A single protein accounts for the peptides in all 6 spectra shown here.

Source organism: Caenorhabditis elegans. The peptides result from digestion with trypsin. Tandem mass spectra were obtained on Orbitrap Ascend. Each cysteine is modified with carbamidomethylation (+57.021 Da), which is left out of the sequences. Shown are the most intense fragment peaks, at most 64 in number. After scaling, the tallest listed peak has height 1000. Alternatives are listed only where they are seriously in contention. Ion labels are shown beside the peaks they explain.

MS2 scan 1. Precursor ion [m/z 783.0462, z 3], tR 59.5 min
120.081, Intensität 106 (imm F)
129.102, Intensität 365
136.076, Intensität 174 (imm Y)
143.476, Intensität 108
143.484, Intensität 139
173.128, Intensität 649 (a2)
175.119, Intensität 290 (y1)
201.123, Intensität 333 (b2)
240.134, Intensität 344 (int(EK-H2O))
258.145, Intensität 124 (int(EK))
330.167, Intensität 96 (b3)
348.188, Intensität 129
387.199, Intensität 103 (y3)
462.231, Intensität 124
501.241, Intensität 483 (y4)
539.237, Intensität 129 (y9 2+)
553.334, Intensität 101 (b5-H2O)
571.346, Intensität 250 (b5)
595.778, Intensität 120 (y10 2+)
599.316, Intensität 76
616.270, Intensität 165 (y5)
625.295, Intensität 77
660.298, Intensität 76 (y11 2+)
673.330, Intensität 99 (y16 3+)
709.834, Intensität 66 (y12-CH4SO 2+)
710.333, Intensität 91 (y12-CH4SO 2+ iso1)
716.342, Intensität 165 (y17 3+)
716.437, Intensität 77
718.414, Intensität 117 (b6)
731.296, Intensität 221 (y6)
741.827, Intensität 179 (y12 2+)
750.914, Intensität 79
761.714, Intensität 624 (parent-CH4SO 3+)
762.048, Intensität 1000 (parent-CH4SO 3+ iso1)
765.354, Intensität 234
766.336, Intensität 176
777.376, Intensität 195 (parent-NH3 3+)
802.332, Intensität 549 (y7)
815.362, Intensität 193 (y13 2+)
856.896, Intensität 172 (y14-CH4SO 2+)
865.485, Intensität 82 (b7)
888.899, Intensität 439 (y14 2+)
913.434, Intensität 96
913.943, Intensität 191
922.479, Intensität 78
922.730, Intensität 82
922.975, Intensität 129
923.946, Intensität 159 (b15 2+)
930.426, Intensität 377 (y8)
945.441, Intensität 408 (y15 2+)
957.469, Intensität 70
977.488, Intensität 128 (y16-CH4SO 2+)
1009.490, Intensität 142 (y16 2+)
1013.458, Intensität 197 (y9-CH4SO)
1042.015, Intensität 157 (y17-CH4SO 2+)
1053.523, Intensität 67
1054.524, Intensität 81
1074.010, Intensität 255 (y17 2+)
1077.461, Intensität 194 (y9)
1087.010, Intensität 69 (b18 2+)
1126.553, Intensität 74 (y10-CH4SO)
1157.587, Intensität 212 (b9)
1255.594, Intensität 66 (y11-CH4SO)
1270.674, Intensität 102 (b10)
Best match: SIEKLFFYEIM(ox)KADDNPDR
Certainty: 0.99
Other contenders: none close

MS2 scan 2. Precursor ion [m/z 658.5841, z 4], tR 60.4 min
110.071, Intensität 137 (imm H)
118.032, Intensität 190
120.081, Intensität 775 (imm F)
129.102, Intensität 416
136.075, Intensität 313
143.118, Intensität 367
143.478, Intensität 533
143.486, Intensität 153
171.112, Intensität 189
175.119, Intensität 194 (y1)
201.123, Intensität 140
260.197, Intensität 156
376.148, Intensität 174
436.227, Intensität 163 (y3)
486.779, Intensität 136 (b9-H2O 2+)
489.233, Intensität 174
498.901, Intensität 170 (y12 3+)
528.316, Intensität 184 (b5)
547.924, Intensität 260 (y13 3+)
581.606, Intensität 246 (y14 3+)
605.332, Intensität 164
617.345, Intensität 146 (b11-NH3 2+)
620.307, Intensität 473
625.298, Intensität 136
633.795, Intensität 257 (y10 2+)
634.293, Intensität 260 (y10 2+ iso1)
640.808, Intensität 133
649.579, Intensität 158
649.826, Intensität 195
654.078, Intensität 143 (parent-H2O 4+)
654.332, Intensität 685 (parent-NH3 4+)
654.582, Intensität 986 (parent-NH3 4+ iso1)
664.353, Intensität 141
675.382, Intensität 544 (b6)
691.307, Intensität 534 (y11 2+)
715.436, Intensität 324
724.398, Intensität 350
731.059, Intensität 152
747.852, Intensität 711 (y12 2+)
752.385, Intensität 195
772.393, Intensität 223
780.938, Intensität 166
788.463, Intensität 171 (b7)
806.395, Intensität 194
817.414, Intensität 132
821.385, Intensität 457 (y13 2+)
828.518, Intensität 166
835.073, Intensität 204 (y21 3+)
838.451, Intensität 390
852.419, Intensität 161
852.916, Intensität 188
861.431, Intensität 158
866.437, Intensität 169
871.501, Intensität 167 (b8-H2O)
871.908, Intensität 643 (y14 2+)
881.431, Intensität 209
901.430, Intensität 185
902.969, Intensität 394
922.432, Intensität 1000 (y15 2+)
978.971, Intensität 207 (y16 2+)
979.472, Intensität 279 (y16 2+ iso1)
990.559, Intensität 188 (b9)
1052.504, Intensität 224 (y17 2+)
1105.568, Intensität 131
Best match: KSAIQFLTTFLDNNRHGHDFNR
Certainty: 0.99
Other contenders: none close

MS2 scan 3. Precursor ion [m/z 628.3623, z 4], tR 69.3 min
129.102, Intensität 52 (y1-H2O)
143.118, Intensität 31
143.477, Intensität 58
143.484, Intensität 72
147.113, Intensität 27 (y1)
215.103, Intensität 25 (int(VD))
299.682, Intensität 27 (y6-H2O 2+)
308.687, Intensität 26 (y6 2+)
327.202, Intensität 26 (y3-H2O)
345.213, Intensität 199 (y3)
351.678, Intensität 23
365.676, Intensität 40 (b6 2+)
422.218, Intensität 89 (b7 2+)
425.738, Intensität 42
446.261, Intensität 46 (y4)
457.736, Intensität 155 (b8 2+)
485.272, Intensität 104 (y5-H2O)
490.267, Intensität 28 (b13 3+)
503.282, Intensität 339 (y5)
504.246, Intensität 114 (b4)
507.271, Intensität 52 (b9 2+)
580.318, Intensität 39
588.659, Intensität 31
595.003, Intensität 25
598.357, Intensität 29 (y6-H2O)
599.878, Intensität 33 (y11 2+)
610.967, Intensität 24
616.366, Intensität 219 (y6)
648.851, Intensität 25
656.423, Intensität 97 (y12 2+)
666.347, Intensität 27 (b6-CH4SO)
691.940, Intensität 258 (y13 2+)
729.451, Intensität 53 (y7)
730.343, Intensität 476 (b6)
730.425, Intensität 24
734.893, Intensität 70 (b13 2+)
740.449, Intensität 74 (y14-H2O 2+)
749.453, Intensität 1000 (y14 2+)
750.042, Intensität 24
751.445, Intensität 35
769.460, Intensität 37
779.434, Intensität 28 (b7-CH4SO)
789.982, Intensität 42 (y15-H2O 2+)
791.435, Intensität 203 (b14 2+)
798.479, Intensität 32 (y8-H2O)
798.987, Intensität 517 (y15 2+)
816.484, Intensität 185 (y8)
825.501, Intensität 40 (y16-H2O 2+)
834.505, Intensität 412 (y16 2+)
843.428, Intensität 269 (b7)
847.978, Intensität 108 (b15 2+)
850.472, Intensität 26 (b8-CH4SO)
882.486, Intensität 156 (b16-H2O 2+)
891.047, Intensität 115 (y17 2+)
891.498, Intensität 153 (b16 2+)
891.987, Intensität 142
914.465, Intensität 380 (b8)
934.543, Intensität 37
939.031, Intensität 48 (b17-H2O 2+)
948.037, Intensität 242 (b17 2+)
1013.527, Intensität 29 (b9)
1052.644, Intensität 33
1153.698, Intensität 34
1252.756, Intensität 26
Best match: KLM(ox)DPELAVDALRIISILGTPTK
Certainty: 0.99
Other contenders: none close

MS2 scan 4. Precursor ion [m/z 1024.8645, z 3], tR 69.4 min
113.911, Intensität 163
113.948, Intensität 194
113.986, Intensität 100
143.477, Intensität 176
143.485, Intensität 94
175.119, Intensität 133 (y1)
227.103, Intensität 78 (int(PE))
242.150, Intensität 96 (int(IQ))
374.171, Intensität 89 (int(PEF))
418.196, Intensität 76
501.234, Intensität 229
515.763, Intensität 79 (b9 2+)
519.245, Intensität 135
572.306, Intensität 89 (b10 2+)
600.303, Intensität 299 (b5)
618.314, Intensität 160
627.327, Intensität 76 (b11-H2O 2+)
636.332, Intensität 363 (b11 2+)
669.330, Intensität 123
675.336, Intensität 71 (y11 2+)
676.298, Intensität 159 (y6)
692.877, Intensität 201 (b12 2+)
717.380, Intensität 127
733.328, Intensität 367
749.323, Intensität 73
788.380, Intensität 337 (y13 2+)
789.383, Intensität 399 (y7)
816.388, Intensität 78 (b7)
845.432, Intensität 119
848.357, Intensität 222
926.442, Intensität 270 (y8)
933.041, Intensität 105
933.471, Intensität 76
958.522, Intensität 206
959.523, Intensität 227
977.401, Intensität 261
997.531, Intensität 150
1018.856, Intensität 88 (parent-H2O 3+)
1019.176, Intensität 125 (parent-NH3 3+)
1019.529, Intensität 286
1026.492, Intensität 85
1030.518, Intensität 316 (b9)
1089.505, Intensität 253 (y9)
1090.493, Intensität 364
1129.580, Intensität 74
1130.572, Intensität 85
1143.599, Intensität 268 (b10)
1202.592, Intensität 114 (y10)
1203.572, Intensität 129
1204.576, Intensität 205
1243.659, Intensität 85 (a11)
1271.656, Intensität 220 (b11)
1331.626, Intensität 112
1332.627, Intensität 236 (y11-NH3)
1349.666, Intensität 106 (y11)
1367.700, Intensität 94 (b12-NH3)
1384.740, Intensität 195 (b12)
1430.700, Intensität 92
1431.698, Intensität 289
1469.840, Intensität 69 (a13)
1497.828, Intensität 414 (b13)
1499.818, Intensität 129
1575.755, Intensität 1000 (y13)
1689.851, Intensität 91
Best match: ELNSRTDTIIQLLPEFLYHLSNGNER
Certainty: 0.99
Other contenders: none close

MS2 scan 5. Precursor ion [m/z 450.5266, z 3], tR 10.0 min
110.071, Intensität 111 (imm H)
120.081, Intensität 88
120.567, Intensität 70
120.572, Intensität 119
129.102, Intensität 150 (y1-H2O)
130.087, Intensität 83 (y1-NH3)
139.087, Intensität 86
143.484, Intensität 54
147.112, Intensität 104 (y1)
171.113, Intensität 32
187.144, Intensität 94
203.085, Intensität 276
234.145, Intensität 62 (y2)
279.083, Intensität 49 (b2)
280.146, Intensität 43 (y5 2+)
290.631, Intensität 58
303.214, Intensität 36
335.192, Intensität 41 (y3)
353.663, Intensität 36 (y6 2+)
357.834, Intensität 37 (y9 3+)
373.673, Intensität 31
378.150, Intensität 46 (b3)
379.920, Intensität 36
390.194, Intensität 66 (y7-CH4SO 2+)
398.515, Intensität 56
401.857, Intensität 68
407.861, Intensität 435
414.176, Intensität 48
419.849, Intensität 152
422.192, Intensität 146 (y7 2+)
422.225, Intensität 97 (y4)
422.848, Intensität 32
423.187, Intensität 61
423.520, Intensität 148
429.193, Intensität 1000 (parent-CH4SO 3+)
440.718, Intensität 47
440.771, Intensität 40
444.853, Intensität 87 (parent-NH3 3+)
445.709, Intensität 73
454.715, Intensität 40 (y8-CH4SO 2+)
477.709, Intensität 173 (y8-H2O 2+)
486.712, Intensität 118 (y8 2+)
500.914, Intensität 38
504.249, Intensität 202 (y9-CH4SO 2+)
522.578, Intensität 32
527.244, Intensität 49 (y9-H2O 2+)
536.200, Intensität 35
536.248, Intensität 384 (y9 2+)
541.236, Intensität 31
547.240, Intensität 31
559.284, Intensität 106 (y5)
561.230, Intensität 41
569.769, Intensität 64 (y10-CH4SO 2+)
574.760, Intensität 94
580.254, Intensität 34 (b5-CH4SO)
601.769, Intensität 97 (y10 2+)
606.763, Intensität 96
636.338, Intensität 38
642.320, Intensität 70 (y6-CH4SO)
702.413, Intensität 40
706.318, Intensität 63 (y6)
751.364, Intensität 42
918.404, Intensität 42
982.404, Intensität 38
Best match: M(ox)MVEHM(ox)HSTSK
Certainty: 0.90
Other contenders: MM(ox)VEHM(ox)HSTSK (confidence 0.05)

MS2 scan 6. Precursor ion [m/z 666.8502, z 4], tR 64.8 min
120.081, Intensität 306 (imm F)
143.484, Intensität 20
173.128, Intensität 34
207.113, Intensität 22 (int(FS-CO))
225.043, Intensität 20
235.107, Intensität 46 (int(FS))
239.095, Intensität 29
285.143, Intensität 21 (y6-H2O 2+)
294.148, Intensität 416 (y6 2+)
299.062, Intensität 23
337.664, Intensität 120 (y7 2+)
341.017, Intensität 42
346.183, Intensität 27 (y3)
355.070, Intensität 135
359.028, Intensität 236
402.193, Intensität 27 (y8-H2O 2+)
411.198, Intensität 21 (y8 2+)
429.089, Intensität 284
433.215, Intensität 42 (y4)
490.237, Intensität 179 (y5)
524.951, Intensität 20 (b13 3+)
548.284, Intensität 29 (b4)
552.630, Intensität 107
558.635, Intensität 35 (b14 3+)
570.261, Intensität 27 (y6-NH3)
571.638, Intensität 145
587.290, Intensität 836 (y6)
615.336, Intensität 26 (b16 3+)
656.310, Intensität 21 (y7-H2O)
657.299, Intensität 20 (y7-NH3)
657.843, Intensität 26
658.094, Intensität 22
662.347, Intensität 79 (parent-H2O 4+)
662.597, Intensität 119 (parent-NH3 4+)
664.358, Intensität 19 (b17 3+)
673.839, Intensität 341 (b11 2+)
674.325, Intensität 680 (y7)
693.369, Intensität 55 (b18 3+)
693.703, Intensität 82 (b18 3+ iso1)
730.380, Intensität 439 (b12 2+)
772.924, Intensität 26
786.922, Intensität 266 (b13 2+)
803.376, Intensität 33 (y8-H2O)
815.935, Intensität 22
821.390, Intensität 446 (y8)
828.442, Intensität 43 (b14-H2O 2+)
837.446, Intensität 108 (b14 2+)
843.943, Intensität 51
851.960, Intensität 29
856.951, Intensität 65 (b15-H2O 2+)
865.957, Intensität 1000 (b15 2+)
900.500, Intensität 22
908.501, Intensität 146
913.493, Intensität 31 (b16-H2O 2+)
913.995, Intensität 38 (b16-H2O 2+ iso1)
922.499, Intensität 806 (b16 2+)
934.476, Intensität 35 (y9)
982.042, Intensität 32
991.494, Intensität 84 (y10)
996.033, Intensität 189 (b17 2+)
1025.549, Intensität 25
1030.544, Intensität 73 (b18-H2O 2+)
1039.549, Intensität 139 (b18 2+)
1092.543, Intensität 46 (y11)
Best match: YRVEPERSITDILTGLFSPGSGNR
Certainty: 0.99
Other contenders: none close

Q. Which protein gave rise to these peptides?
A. Condensin complex subunit 1 (dpy-28, Q9U2M1).

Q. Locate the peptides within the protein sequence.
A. KSAIQFLTTFLDNNRHGHDFNR (487-508), YRVEPERSITDILTGLFSPGSGNR (563-586), KLMDPELAVDALRIISILGTPTK (882-904), SIEKLFFYEIMKADDNPDR (928-946), ELNSRTDTIIQLLPEFLYHLSNGNER (1263-1288), MMVEHMHSTSK (1377-1387).

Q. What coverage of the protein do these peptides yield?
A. That is 125 of 1499 residues, so 8%.